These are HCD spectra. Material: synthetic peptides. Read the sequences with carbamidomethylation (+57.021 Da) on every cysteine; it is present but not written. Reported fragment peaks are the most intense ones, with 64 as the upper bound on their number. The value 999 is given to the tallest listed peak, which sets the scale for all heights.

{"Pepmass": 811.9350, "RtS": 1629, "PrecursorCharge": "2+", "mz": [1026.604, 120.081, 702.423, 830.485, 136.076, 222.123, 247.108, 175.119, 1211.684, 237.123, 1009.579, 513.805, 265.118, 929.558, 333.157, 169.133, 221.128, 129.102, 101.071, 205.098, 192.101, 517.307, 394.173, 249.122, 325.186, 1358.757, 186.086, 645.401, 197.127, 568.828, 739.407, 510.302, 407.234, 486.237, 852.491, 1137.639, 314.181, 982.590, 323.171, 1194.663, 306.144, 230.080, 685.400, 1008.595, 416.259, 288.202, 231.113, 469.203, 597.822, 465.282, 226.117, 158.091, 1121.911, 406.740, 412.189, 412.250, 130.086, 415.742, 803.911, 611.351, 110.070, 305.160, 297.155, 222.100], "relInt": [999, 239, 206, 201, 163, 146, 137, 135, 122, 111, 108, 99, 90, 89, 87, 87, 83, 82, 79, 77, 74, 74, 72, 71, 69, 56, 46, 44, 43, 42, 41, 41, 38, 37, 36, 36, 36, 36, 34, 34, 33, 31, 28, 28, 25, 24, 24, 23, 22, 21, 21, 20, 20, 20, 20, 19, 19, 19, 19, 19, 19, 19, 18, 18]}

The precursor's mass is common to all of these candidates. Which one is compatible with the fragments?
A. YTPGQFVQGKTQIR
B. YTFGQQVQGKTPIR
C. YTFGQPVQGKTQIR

C (YTFGQPVQGKTQIR). Matched b and y ions: 12 for A, 9 for B and 17 for C.

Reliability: 99%
Ions assigned:
* 175.119 = y1
* 288.202 = y2
* 416.259 = y3
* 517.307 = y4
* 645.401 = y5
* 702.423 = y6
* 830.485 = y7
* 415.742 = y7++
* 929.558 = y8
* 465.282 = y8++
* 1026.604 = y9
* 513.805 = y9++
* 1211.684 = y11
* 1358.757 = y12
* 265.118 = b2
* 412.189 = b3
* 469.203 = b4
* 158.091 = y1-NH3
* 685.400 = y6-NH3
* 406.740 = y7-H2O++
* 407.234 = y7-NH3++
* 1008.595 = y9-H2O
* 1009.579 = y9-NH3
* 1137.639 = y10-NH3
* 568.828 = y10-H2O++
* 1194.663 = y11-NH3
* 597.822 = y11-NH3++
* 247.108 = b2-H2O
* 394.173 = b3-H2O
* 237.123 = a2
* 169.133 = int(PV-CO)
* 186.086 = int(GQ)
* 197.127 = int(PV)
* 205.098 = int(FG)
* 221.128 = int(TF-CO)
* 226.117 = int(QP)
* 231.113 = int(TF-H2O)
* 249.122 = int(TF)
* 306.144 = int(TFG)
* 314.181 = int(QGK)
* 325.186 = int(QPV)
* 333.157 = int(FGQ)
* 510.302 = int(PVQGK)
* 611.351 = int(PVQGKT)
* 101.071 = Imm-Q
* 120.081 = Imm-F
* 136.076 = Imm-Y